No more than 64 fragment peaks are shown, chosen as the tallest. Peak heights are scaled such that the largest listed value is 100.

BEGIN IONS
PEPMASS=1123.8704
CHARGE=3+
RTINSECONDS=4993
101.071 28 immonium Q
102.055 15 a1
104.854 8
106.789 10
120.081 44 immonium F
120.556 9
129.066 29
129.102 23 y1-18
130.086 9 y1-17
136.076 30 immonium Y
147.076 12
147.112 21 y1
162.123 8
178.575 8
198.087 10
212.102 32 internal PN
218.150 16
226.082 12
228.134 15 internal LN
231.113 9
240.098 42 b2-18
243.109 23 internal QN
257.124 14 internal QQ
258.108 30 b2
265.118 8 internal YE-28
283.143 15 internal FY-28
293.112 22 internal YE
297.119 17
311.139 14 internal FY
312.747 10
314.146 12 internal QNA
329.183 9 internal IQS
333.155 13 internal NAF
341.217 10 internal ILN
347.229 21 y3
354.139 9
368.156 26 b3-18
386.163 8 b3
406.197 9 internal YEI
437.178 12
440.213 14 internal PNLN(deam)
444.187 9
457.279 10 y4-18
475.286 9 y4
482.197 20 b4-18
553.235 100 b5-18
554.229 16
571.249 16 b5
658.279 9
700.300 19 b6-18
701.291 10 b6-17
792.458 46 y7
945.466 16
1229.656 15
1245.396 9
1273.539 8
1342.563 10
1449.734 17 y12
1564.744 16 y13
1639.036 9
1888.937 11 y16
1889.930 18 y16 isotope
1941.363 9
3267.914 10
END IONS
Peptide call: EQQNAFYEILNMPNLN(deam)EEQRN(deam)GFIQSLK
Conf.: very likely
Cleavages seen: 10 of 27 | Protein: Immunoglobulin G-binding protein A (spa, P38507) | Protein positions: 161-188 | Organism: Staphylococcus aureus | Precursor neutral mass: 3368.589 Da | Order taken from the database: E1-Q2, N4-A5, F6-M12, P13-L15, E17-N21, G22-I24, S26-L27

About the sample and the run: This sample is of Mus musculus origin. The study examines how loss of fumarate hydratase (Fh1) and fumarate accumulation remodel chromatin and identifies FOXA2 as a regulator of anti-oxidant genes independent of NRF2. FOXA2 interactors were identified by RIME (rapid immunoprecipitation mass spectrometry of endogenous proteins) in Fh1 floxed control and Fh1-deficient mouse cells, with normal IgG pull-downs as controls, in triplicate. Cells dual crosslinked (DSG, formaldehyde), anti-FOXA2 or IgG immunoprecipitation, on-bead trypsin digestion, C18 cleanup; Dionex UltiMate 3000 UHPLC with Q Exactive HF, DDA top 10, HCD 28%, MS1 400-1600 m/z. Sample conditions: strain: Fh1fl/fl cell line; material: cells; genotype: wild type (Fh1 floxed); treatment: normal IgG pull-down; time: 48 hours culture; extract: RIME immunoprecipitation, on-bead tryptic digest. Proteolysis: trypsin. Note that the data were acquired on Q Exactive HF with HCD fragmentation.